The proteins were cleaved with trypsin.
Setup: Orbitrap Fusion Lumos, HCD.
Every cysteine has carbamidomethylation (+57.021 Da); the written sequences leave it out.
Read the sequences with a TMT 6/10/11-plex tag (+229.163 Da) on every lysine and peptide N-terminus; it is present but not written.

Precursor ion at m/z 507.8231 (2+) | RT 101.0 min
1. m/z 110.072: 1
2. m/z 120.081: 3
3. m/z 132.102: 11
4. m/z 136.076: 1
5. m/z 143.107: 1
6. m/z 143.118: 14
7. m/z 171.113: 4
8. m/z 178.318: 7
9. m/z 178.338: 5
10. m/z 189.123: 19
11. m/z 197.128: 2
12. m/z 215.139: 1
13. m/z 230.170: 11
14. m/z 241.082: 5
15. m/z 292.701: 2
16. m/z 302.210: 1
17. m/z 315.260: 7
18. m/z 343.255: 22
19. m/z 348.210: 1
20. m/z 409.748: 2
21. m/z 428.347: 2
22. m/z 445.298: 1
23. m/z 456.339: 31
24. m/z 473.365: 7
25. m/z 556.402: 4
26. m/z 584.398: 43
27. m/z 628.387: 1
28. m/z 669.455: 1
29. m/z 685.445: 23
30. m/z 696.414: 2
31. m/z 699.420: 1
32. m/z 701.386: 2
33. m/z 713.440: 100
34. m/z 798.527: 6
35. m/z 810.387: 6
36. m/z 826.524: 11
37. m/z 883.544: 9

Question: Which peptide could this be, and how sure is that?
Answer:
* ILQELGL - 0.99

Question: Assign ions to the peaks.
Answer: y1 = 132.102; y2-18 = 171.113; y2 = 189.123; cleaved tag = 230.170; y3 = 302.210; a1 = 315.260; b1 = 343.255; a2 = 428.347; b2 = 456.339; a3 = 556.402; b3 = 584.398; a4 = 685.445; b4-17 = 696.414; b4 = 713.440; a5 = 798.527; b5 = 826.524; b6 = 883.544

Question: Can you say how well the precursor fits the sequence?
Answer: The mass error is -0.7 ppm, as the calculated m/z is 507.8235.

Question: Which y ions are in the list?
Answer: y1, y2 and y3.